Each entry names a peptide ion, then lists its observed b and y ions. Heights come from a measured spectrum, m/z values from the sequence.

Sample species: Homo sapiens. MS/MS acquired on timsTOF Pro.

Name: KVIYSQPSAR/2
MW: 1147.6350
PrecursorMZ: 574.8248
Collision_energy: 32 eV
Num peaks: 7
333.188 54 y(3)
430.241 95 y(4)
558.299 30 y(5)
645.331 48 y(6)
808.395 54 y(7)
921.479 100 y(8)
1020.547 61 y(9)

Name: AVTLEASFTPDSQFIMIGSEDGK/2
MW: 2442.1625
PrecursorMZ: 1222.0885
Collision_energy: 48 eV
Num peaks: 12
514.287 88 b(5)
585.324 74 b(6)
592.257 81 y(6)
672.356 96 b(7)
705.341 47 y(7)
819.425 56 b(8)
836.382 86 y(8)
920.472 95 b(9)
1096.534 77 y(10)
1224.593 100 y(11)
1523.705 77 y(14)
1607.795 38 b(15)

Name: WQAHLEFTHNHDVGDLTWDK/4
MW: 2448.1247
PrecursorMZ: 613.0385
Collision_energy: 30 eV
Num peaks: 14
448.219 100 y(3)
523.241 87 b(4)
549.267 79 y(4)
636.325 85 b(5)
650.302 29 y(11)++
662.351 42 y(5)
765.368 51 b(6)
769.355 69 y(13)++
777.378 55 y(6)
834.399 63 y(7)
907.411 50 y(15)++
933.468 38 y(8)
1032.482 54 y(17)++
1264.586 6 b(10)

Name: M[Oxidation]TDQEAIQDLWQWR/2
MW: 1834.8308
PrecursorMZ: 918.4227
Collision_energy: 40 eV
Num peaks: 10
489.257 66 y(3)
621.218 82 b(5)
675.336 78 y(4)
788.420 98 y(5)
805.340 51 b(7)
903.447 72 y(6)
1031.506 65 y(7)
1144.590 100 y(8)
1161.509 87 b(10)
1215.627 37 y(9)

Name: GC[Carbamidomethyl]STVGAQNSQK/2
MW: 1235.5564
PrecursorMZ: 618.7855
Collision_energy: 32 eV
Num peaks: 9
362.203 46 y(3)
476.246 30 y(4)
604.305 27 y(5)
675.342 50 y(6)
732.363 56 y(7)
831.432 100 y(8)
932.480 65 y(9)
962.400 44 b(10)
1019.512 36 y(10)

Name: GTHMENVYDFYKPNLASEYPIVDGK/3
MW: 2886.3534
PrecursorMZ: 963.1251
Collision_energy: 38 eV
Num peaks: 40
296.135 44 b(3)
319.161 58 y(3)
418.230 95 y(4)
427.176 100 b(4)
531.314 29 y(5)
556.218 37 b(5)
597.748 70 b(10)++
628.366 54 y(6)
670.261 53 b(6)
679.280 67 b(11)++
701.864 27 y(13)++
743.327 56 b(12)++
765.912 60 y(14)++
769.330 75 b(7)
791.430 27 y(7)
847.443 26 y(15)++
848.875 40 b(14)++
920.472 33 y(8)
920.978 25 y(16)++
932.393 9 b(8)
940.935 58 b(16)++
978.491 80 y(17)++
984.451 23 b(17)++
1007.504 68 y(9)
1047.420 28 b(9)
1048.973 45 b(18)++
1060.023 80 y(18)++
1078.542 50 y(10)
1109.557 31 y(19)++
1130.504 83 b(19)++
1166.578 28 y(20)++
1191.626 19 y(11)
1194.488 33 b(10)
1231.100 23 y(21)++
1235.573 27 b(21)++
1296.620 36 y(22)++
1342.620 46 b(23)++
1357.552 36 b(11)
1402.721 40 y(13)
1485.647 26 b(12)

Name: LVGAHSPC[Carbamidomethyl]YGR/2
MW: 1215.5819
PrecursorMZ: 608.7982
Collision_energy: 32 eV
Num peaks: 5
565.309 100 b(6)
652.287 54 y(5)
739.319 90 y(6)
876.378 45 y(7)
947.415 41 y(8)

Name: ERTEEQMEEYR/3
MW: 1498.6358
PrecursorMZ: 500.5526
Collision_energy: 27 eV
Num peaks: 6
338.182 43 y(2)
467.225 70 y(3)
516.241 95 b(4)
596.267 100 y(4)
645.284 85 b(5)
727.308 59 y(5)

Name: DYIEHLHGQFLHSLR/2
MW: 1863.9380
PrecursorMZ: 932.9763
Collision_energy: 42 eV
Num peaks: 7
658.283 98 b(5)
771.367 93 b(6)
957.526 95 y(8)
1094.585 100 y(9)
1207.669 79 y(10)
1344.728 30 y(11)
1473.771 83 y(12)

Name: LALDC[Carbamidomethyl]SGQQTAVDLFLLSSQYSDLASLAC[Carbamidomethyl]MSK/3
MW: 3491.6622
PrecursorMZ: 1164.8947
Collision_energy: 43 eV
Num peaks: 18
365.185 37 y(3)
525.216 96 y(4)
596.253 89 y(5)
660.302 54 b(6)
709.337 67 y(6)
717.324 56 b(7)
796.369 49 y(7)
845.382 56 b(8)
867.406 83 y(8)
973.441 75 b(9)
980.490 21 y(9)
1074.488 46 b(10)
1095.517 51 y(10)
1145.526 92 b(11)
1182.549 100 y(11)
1244.594 62 b(12)
1359.621 11 b(13)
1473.671 10 y(13)

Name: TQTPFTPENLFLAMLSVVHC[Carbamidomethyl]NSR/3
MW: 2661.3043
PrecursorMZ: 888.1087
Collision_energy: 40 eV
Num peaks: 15
230.114 66 b(2)
331.161 60 b(3)
376.194 100 y(3)
575.282 69 b(5)
673.283 70 y(5)
767.387 61 y(13)++
772.352 46 y(6)
871.420 39 y(7)
958.452 43 y(8)
993.998 79 y(17)++
1044.522 14 y(18)++
1071.536 80 y(9)
1166.583 74 y(20)++
1217.106 80 y(21)++
1533.766 23 y(13)